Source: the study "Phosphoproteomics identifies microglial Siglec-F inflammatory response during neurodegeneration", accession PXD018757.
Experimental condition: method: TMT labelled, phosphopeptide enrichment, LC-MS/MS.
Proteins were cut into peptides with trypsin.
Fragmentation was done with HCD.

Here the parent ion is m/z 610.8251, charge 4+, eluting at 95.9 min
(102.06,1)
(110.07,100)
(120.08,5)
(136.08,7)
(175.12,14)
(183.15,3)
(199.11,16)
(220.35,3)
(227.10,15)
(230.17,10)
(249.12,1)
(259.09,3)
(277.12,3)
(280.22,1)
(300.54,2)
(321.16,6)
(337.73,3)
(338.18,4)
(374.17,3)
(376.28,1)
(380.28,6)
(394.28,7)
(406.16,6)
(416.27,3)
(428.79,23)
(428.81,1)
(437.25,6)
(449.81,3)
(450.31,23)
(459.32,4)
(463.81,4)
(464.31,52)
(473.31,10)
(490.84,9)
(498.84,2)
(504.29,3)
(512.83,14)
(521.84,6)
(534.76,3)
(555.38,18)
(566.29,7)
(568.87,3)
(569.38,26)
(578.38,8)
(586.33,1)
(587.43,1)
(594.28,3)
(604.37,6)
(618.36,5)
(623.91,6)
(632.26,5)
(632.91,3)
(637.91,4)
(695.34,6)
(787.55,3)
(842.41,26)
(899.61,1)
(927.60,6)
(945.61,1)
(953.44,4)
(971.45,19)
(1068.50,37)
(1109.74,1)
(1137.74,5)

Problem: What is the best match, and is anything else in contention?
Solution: (tmt)-K(tmt)SLS(ph)APLHPEFEEVYR
Est. probability: 0.99

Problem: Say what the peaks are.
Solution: 102.06 -> imm E, 110.07 -> imm H, 120.08 -> imm F, 136.08 -> imm Y, 175.12 -> y1, 199.11 -> PE-CO internal, 227.10 -> PE internal, 230.17 -> intact tag, 249.12 -> EF-CO internal, 259.09 -> EE internal, 277.12 -> EF internal, 321.16 -> y2-NH3, 337.73 -> b2++, 338.18 -> y2, 374.17 -> PEF internal, 394.28 -> b3++, 406.16 -> EFE internal, 428.79 -> b4-H3PO4++, 437.25 -> y3, 464.31 -> b5-H3PO4++, 504.29 -> b5-H2O++, 512.83 -> b6-H3PO4++, 534.76 -> y8++, 566.29 -> y4, 569.38 -> b7-H3PO4++, 586.33 -> precursor-H3PO4++++, 587.43 -> b1, 594.28 -> y9-H2O++, 618.36 -> b7++, 632.26 -> PEFEE internal, 637.91 -> b8-H3PO4++, 695.34 -> y5, 787.55 -> b3, 842.41 -> y6, 927.60 -> b5-H3PO4, 953.44 -> y7-H2O, 971.45 -> y7, 1068.50 -> y8, 1137.74 -> b7-H3PO4